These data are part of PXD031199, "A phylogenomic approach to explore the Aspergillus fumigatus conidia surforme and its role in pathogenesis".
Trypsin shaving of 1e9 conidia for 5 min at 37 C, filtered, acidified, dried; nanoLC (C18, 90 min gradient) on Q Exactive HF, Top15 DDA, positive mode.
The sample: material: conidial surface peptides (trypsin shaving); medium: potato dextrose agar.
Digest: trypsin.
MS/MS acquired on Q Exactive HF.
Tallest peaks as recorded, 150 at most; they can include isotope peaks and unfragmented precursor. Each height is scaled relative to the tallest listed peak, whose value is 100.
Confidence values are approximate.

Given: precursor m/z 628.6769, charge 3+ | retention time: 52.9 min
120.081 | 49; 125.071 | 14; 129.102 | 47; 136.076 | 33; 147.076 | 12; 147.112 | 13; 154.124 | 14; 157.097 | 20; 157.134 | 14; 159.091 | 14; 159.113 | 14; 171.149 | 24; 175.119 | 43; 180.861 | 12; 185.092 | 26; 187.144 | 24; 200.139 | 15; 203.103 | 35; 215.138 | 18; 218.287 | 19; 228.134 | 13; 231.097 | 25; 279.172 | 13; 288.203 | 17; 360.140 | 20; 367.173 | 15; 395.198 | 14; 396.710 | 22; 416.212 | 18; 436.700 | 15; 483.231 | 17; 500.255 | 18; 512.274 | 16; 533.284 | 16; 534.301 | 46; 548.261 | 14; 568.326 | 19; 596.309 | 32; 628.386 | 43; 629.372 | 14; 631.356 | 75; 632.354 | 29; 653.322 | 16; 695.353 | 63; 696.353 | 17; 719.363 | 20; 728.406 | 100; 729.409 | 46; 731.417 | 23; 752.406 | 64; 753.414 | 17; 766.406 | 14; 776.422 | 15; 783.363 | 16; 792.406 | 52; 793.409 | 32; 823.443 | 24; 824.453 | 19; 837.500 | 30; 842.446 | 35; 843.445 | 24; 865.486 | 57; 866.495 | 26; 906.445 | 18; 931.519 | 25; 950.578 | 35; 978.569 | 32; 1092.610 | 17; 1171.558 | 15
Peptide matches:
#1 VGLPNRDLINPPYM[+15.9949]IR 99%
Molecular formula: C84H138N24O23S
Intensity explained: 54%
Cleavages seen: 8 of 15
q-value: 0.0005
Order taken from the database: V1-G2, L3-D7, P12-M14
Ions assigned: y6-CH4SO+ (728.41), y5-CH4SO+ (631.36), b7+ (752.41), y5+ (695.35), b8+ (865.49), y6+ (792.41), a2+ (129.10), y6-CH4SO+ iso1 (729.41), y4-CH4SO+ (534.30), y1+ (175.12), y7-CH4SO+ (842.45), a9+ (950.58), immonium Y (136.08), b9+ (978.57), y6+ iso1 (793.41), y5-CH4SO+ iso1 (632.35), b8+ iso1 (866.50), y7-CH4SO+ iso1 (843.45), y6++ (396.71), b2+ (157.10), y7+ (906.45), int. PNRD (483.23), y5+ iso1 (696.35), b10+ (1092.61), y2+ (288.20), b7+ iso1 (753.41)